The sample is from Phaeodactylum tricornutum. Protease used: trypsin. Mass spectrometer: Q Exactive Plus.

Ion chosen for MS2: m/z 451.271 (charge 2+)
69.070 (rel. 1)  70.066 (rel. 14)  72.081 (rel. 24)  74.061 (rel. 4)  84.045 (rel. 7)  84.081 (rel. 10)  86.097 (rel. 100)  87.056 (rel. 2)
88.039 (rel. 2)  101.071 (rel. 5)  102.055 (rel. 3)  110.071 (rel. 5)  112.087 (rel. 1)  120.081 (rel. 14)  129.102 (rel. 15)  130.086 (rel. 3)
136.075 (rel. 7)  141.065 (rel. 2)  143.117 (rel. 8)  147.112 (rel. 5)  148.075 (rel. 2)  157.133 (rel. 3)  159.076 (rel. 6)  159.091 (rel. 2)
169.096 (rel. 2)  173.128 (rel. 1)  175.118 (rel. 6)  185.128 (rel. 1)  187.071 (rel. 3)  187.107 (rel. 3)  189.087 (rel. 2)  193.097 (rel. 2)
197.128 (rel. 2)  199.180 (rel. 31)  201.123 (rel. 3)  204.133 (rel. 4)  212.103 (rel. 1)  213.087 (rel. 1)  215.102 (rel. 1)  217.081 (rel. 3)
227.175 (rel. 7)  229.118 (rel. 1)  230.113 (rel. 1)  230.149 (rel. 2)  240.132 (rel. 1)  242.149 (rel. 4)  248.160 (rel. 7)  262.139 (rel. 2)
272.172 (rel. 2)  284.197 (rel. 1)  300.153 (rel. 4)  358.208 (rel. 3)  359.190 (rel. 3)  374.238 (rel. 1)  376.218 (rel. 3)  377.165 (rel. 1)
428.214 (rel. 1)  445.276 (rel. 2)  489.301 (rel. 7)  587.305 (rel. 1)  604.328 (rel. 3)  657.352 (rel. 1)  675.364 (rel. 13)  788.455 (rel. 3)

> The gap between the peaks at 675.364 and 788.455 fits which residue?
The peaks are 113.091 apart, matching leucine or isoleucine (L/I) with residue mass 113.084.

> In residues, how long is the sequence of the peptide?
The peptide is 8 residues long.

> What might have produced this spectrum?
LLADIQTK, probability 0.99

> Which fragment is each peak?
74.06: T immonium, 84.05: Q-NH3 immonium, 84.08: K-NH3 immonium, 86.10: L/I immonium, 88.04: D immonium, 101.07: Q immonium, 129.10: y1-H2O, 130.09: y1-NH3, 147.11: y1, 157.13: LA-CO internal, 159.08: AD-CO internal, 185.13: LA internal, 187.07: AD internal, 199.18: a2, 201.12: DI-CO internal, 212.10: QT-H2O internal, 227.18: b2, 229.12: DI internal, 230.11: QT internal, 230.15: y2-H2O, 242.15: IQ internal, 248.16: y2, 300.15: LAD internal, 358.21: y3-H2O, 359.19: y3-NH3, 376.22: y3, 428.21: ADIQ internal, 489.30: y4, 587.31: y5-NH3, 604.33: y5, 657.35: y6-H2O, 675.36: y6, 788.46: y7